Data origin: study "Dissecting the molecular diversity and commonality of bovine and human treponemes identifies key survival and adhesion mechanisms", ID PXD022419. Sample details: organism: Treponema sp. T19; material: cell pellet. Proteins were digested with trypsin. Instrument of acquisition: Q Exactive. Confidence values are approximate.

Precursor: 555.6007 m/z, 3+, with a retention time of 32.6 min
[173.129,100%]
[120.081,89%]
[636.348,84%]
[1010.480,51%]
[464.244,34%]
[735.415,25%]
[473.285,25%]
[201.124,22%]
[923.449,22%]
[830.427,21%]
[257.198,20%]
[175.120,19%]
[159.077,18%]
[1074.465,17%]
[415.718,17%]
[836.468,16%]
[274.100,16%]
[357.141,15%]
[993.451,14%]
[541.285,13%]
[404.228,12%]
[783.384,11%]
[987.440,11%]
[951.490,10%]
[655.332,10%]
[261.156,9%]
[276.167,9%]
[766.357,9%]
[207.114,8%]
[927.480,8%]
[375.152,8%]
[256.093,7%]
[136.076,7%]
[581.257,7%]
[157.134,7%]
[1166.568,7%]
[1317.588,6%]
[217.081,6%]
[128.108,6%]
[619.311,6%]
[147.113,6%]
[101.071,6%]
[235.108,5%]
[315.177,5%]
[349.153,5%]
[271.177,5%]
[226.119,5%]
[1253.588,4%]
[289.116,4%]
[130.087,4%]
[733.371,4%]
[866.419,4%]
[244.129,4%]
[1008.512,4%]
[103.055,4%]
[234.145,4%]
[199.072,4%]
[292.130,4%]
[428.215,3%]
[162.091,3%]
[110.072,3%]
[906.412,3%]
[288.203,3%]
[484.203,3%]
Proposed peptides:
- SLFSGVSGM[Oxidation]QNHQTR (prob. 99%)
Mods: oxidation on M9
Molecular formula: C68H109N23O24S
Explained intensity: 51%
Cleavages seen: 10 of 14
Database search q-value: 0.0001
Precursor neutral mass: 1663.780 Da
Peak identities:
173.13 → a2
120.08 → imm. F
1010.48 → b10
201.12 → b2
923.45 → y8-CH4SO
175.12 → y1
1074.47 → y9
993.45 → b10-NH3
541.29 → y4
404.23 → y3
783.38 → y6
987.44 → y8
655.33 → y5
276.17 → y2
766.36 → y6-NH3
207.11 → int FS-CO
1166.57 → y11-CH4SO
1317.59 → y12
101.07 → imm. Q
235.11 → int FS
226.12 → int SGV-H2O
866.42 → y7-CH4SO
244.13 → int SGV
292.13 → int FSG
110.07 → imm. H
Likely interfering peptide: TGDTVYGQIR (2+, m/z 555.29): b2 159.08, y2 288.20, b4 375.15, y4 473.29, y5 636.35, y6 735.42, y7 836.47, y8 951.49, y9 1008.51